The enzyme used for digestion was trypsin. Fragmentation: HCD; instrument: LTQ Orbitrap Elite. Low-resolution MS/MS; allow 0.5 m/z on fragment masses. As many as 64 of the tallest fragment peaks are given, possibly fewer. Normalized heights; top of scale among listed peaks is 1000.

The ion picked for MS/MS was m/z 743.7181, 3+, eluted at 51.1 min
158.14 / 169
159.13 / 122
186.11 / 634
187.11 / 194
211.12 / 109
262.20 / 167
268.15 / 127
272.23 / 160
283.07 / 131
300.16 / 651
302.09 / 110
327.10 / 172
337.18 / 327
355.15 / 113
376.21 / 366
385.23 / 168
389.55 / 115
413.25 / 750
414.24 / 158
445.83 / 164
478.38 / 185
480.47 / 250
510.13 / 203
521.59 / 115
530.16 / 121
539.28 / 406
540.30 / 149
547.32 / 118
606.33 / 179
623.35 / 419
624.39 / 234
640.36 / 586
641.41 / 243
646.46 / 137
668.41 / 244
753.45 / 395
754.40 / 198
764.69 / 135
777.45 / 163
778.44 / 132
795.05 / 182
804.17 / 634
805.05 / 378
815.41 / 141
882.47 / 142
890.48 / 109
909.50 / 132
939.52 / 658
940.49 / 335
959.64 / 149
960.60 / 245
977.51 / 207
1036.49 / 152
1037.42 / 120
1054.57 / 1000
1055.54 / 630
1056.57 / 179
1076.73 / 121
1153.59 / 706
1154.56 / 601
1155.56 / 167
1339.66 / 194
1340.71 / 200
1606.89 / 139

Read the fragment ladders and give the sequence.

Precursor (3+) at m/z 743.7181: neutral mass 2228.132 Da.

y series read C-terminus first; origin at water plus a proton (19.018):
y2 262.20: +243.18 = a gap that fits D + K/Q, or E + N, or G + W, or R + S (order open)
y3 376.21: +114.01 = N
y4 539.28: +163.07 = Y
y5 640.36: +101.08 = T
y6 753.45: +113.09 = L/I
y7 882.47: +129.02 = E
y8 939.52: +57.05 = G
y9 1054.57: +115.05 = D
y10 1153.59: +99.02 = V
y? 1339.66: +186.07 = a gap that fits W, or A + D, or E + G, or S + V (order open)
y? 1606.89: +267.23 = residues left unassigned
Interval from the last y ion to the full peptide (MH+): 622.25 = residues left unassigned

b series, N-terminal end first, starting from the mass of a proton (1.007):
b2 186.11: +185.10 = a gap that fits A + N, or G + K/Q (order open)
b3 300.16: +114.05 = N
b4 413.25: +113.09 = L/I
b6 623.35: +210.10 = a gap that fits L/I + P (order open)
b8 777.45: +154.10 = a gap that fits G + P (order open)
b9 890.48: +113.03 = L/I
b10 977.51: +87.03 = S
b11 1076.73: +99.22 = V

From these steps alone: [185.10]NL[210.10][154.10]LSVVDGELTYN[243.18]. L = Leu or Ile.

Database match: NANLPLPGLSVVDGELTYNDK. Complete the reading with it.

185.10 = NA (calculated 185.080)
210.10 = PL (calculated 210.137)
154.10 = PG (calculated 154.074)
243.18 = DK (calculated 243.122)
Its calculated mass is 2228.132 Da, and the precursor gives 2228.132.

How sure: near certain
Peak identities: 158.14 (a2), 186.11 (b2), 262.20 (y2), 272.23 (a3), 283.07 (b3-17), 300.16 (b3), 376.21 (y3), 385.23 (a4), 413.25 (b4), 414.24 (b4 M+1), 445.83 (b9^2), 480.47 (b10-18^2), 539.28 (y4), 540.30 (y4 M+1), 606.33 (b6-17), 623.35 (b6), 640.36 (y5), 641.41 (y5 M+1), 753.45 (y6), 754.40 (y6 M+1), 777.45 (b8), 795.05 (y15-18^2), 804.17 (y15^2), 882.47 (y7), 890.48 (b9), 939.52 (y8), 940.49 (y8 M+1), 977.51 (b10), 1036.49 (y9-18), 1037.42 (y9-18 M+1), 1054.57 (y9), 1055.54 (y9 M+1), 1076.73 (b11), 1153.59 (y10), 1154.56 (y10 M+1), 1339.66 (y12), 1340.71 (y12 M+1), 1606.89 (y15)